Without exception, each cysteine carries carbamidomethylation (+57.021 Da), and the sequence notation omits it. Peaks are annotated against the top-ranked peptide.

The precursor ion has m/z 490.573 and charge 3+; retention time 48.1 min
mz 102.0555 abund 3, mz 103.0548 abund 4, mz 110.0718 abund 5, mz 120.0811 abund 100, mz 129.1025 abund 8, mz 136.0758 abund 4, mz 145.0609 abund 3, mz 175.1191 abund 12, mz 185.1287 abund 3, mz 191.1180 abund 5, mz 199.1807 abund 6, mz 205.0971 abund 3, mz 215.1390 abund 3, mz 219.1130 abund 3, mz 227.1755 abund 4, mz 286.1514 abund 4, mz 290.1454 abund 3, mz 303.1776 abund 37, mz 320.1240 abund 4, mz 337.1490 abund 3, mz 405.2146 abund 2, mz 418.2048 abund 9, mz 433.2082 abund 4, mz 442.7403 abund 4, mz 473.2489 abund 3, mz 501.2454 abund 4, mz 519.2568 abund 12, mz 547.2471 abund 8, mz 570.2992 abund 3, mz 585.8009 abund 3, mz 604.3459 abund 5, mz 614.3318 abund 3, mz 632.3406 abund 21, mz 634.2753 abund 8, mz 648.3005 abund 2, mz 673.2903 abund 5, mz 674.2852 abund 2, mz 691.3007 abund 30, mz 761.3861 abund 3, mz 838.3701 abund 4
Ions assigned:
y1	175.1191
y2	303.1776
y3	418.2048
y4	547.2471
y5	634.2753
y6	691.3007
y7	838.3701
b5	519.2568
b6	632.3406
b12^2	648.3005
y2-17	286.1514
y6-18	673.2903
y6-18^2	337.1490
b5-18	501.2454
b6-18	614.3318
a6	604.3459
internal-GS	145.0609
internal-AF-28	191.1180
internal-FG	205.0971
internal-AF	219.1130
internal-FGD	320.1240
internal-LFGS	405.2146
internal-FGDL	433.2082
E immonium	102.0555
F immonium	120.0811
Sequences that fit: {"KAFGDLFGSEDQR": "very high, 99%"}
Modifications: none; Molecular formula: C64H96N18O22; Intensity explained: 84%; Bonds covered: 8 of 12; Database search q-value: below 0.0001; From protein: 3-hydroxybutyryl-CoA dehydratase (crt, Q1D5U2); Protein positions: 229-241; Residues whose order the peaks leave open: K1-D5

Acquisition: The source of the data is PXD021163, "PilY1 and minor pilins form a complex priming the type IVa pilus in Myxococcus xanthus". Sampled organism(s): Myxococcus xanthus DK 1622. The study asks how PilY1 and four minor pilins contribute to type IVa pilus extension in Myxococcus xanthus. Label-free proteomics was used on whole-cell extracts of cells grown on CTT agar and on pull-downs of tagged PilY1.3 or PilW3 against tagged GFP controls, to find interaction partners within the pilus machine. The sample: strain: DK1622 derivative. Digestion was done with trypsin. Spectrometer: Q Exactive.